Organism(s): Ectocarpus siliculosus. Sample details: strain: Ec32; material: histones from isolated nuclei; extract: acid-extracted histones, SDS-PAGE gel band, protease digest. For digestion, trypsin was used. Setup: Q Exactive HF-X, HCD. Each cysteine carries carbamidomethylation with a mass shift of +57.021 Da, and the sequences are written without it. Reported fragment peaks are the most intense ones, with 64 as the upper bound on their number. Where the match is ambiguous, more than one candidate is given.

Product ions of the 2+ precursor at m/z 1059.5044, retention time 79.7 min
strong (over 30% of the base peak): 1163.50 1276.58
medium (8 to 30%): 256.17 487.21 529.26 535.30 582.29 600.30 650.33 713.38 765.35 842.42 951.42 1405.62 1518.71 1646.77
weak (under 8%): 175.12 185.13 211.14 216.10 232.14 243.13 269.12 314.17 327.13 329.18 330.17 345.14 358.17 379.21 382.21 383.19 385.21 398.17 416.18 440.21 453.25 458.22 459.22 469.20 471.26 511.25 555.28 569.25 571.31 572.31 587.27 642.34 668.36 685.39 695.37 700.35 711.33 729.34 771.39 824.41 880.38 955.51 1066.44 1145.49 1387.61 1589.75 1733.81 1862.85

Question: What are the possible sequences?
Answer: AAIESGALELPDADDDGVFGR (confidence 99%)

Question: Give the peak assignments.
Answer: 1163.50 is y11+, 1276.58 is y12+, 1405.62 is y13+, 535.30 is y5+, 600.30 is b7+, 1518.71 is y14+, 951.42 is y9+, 842.42 is b9+, 713.38 is b8+, 765.35 is y7+, 650.33 is y6+, 582.29 is b7-H2O+, 256.17 is b3+, 529.26 is b6+, 1646.77 is y16+, 379.21 is y3+, 1733.81 is y17+, 243.13 is IE internal, 511.25 is b6-H2O+, 385.21 is b4+, 572.31 is a7+, 1387.61 is y13-H2O+, 824.41 is b9-H2O+, 1589.75 is y15+, 232.14 is y2+, 1066.44 is y10+, 695.37 is b8-H2O+, 880.38 is y8+, 314.17 is AIE internal, 175.12 is y1+, 955.51 is b10+, 216.10 is SGA internal, 211.14 is LP internal, 330.17 is IES internal, 329.18 is SGAL internal, 345.14 is ESGA internal, 685.39 is a8+, 1145.49 is y11-H2O+, 1862.85 is y18+, 185.13 is AI internal